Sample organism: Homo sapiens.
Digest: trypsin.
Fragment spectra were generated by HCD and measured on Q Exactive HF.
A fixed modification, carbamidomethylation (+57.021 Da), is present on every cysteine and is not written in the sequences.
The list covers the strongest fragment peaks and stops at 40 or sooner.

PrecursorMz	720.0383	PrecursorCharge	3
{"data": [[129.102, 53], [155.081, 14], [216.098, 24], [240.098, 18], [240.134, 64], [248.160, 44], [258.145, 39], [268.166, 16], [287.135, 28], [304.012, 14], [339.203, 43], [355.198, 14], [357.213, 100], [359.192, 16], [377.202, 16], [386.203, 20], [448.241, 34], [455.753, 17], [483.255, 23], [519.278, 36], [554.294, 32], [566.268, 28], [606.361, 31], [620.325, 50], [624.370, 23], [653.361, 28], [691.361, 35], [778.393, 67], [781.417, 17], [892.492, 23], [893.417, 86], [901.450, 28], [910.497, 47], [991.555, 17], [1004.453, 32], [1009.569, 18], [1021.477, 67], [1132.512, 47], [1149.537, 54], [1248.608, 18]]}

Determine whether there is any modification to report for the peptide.
The answer is no.

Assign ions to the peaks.
129.102: y1-H2O; 155.081: internal-PG; 216.098: internal-SQ; 240.134: b2-H2O; 248.160: y2; 258.145: b2; 268.166: internal-PGI; 287.135: internal-SQA; 339.203: b3-H2O; 355.198: internal-PGIS; 357.213: b3; 359.192: y3-H2O; 377.202: y3; 386.203: internal-GISQ; 448.241: y4; 455.753: b9(2+); 483.255: internal-PGISQ; 519.278: y5; 554.294: internal-PGISQA; 566.268: y11-H2O(2+); 606.361: b6-H2O; 620.325: y6; 624.370: b6; 691.361: y7; 778.393: y8; 892.492: b9-H2O; 893.417: y9; 901.450: y18(2+); 910.497: b9; 991.555: b10-H2O; 1004.453: y10-NH3; 1009.569: b10; 1021.477: y10; 1132.512: y11-NH3; 1149.537: y11; 1248.608: y12

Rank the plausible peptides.
EKVPGISQAVQQDSATAAETK (confidence 0.99)

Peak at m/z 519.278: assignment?
The ion y5 accounts for m/z 519.278: the last 5 residues (AAETK), charge 1+.

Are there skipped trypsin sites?
Yes: after K2 (1 in all).

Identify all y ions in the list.
y2, y3, y4, y5, y6, y7, y8, y9, y10, y11, y12 and y18.